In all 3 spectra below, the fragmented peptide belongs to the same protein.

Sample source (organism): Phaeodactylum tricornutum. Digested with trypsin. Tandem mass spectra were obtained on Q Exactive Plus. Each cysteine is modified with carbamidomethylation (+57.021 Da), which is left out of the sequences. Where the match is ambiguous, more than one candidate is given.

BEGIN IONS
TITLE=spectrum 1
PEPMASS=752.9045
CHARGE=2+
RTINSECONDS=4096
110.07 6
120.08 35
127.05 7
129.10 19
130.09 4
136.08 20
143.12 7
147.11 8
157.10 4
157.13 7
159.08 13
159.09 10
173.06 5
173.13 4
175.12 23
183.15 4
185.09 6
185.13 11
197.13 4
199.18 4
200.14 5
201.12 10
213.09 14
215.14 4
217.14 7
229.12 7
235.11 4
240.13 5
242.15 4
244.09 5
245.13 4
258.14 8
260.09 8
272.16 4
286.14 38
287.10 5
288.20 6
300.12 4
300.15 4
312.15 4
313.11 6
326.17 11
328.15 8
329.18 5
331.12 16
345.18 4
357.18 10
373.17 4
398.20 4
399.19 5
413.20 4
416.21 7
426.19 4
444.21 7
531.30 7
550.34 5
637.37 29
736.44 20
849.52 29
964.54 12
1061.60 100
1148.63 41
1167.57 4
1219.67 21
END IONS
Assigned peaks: 175.12: y1 +R, 288.20: y2 +L, 550.34: y4 +YV, 637.37: y5 +S, 736.44: y6 +V, 849.52: y7 +L, 964.54: y8 +D, 1061.60: y9 +P, 531.30: y9^2, 1148.63: y10 +S, 1219.67: y11 +A, 173.06: b2 +GD, 286.14: b3 +I, 357.18: b4 +A, 444.21: b5 +S, 426.19: b5-H2O, 258.14: a3, 329.18: a4, 416.21: a5, 157.10: SP-CO internal, 157.13: IA-CO internal, 159.08: AS internal, 185.09: SP internal, 185.13: IA internal, 201.12: DI-CO internal, 213.09: PD internal, 229.12: DI internal, 272.16: IAS internal, 300.12: SPD internal, 300.15: DIA internal, 326.17: PDL internal, 413.20: SPDL internal, 136.08: imm Y
Possible peptides: {"GDIASPDLVSYVLR": "99%"}

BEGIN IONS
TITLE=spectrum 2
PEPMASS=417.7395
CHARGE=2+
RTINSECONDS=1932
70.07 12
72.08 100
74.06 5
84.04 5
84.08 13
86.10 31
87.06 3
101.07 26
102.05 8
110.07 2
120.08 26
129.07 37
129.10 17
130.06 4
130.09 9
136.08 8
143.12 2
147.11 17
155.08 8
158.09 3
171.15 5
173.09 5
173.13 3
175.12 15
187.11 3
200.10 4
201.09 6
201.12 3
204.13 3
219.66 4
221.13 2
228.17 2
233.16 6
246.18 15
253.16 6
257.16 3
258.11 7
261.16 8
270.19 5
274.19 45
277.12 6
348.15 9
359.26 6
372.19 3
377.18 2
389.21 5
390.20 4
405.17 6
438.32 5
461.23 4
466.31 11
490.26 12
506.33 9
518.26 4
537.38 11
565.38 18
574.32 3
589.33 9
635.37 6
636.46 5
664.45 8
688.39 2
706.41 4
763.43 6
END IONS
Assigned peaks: 147.11: y1 +K, 246.18: y2 +V, 359.26: y3 +L, 506.33: y4 +F, 635.37: y5 +E, 706.41: y6 +A, 763.43: y7 +G, 129.07: b2 +AG, 200.10: b3 +A, 129.10: y1-H2O, 130.09: y1-NH3, 228.17: y2-H2O, 101.07: a2, 173.09: AE-CO internal, 201.09: AE internal, 233.16: FL-CO internal, 258.11: GAE internal, 261.16: FL internal, 277.12: EF internal, 348.15: AEF internal, 372.19: EFL-H2O internal, 390.20: EFL internal, 405.17: GAEF internal, 72.08: imm V, 84.04: imm E-H2O, 84.08: imm K-NH3, 86.10: imm L/I, 102.05: imm E, 120.08: imm F
Possible peptides: {"AGAEFLVK": "99%"}

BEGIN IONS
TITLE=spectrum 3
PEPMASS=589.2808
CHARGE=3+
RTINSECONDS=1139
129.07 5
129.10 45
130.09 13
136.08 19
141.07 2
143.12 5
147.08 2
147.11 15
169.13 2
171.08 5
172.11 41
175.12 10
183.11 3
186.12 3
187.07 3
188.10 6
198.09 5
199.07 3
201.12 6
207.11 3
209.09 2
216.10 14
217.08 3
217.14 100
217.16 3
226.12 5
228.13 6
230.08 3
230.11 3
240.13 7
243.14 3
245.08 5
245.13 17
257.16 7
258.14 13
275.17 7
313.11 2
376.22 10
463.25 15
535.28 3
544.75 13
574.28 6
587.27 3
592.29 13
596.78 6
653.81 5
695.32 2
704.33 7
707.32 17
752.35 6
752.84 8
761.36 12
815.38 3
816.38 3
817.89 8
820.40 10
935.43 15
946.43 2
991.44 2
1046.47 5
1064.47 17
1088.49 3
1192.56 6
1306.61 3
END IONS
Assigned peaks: 147.11: y1 +K, 275.17: y2 +Q, 376.22: y3 +T, 463.25: y4 +S, 592.29: y5 +E, 707.32: y6 +D, 820.40: y7 +L, 935.43: y8 +D, 1064.47: y9 +E, 1192.56: y10 +K, 596.78: y10^2, 1306.61: y11 +N, 653.81: y11^2, 704.33: y12^2 +T, 761.36: y13^2 +N, 817.89: y14^2 +L, 245.13: b2 +ML, 946.43: b8, 129.10: y1-H2O, 130.09: y1-NH3, 257.16: y2-H2O, 258.14: y2-NH3, 574.28: y5-H2O, 1046.47: y9-H2O, 695.32: y12-H2O^2, 752.35: y13-H2O^2, 752.84: y13-NH3^2, 217.14: a2, 188.10: NT-CO internal, 198.09: NT-H2O internal, 199.07: ES-H2O internal, 216.10: NT internal, 217.08: ES internal, 228.13: LN internal, 230.11: TQ internal, 243.14: NK internal, 245.08: ED internal
Possible peptides: {"MLNTNKEDLDESTQK": "99%"}

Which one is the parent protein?
NAD(P)-binding domain-containing protein (PHATRDRAFT_47152, B7G2N7).

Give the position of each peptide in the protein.
GDIASPDLVSYVLR (138-151), AGAEFLVK (238-245), MLNTNKEDLDESTQK (415-429).

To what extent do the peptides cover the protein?
A total of 37 of 437 residues (8%).